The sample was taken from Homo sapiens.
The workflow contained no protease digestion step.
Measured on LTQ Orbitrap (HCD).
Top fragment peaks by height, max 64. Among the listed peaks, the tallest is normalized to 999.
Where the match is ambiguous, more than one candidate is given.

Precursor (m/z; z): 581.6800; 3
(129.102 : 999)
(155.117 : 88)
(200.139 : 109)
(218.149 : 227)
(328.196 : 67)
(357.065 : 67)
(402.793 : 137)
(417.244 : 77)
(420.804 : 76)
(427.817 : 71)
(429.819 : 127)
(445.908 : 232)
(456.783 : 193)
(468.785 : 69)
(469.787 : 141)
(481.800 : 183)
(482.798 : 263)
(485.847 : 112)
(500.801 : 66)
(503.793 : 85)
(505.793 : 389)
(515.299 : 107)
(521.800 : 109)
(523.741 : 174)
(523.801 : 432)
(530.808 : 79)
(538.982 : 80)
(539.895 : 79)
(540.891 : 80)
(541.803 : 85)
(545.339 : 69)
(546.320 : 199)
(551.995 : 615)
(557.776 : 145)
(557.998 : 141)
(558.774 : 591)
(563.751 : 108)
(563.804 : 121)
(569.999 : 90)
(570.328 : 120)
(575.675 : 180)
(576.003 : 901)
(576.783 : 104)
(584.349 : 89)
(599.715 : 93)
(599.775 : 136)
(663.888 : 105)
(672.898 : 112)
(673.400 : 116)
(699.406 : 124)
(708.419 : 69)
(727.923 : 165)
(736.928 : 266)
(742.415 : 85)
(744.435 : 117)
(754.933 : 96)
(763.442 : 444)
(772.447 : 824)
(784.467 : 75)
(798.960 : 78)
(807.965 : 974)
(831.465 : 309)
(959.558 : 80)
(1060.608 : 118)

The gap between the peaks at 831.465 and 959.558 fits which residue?
It works out to 128.093, which fits lysine (K) (residue mass 128.095).

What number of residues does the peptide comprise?
Number of residues: 18.

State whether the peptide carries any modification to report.
No, none to report.

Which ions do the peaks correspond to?
807.965 → y17++
576.003 → p-NH3+++
772.447 → y16++
763.442 → b16++
831.465 → y8
736.928 → y15++
218.149 → y2
456.783 → b10++
575.675 → p-H2O+++
727.923 → y15-H2O++
699.406 → b15++
1060.608 → y10
744.435 → y7
673.400 → y6
672.898 → y13++
521.800 → y10-H2O++
200.139 → b2
515.299 → y16+++
663.888 → b14++
754.933 → b16-NH3++
584.349 → b7
538.982 → y17+++
959.558 → y9
530.808 → y10++
798.960 → y17-H2O++
417.244 → y4
784.467 → b9
708.419 → y14++
545.339 → y5
328.196 → b4

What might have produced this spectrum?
{"KAAGAGKVTKSAQKAQKA": 0.99}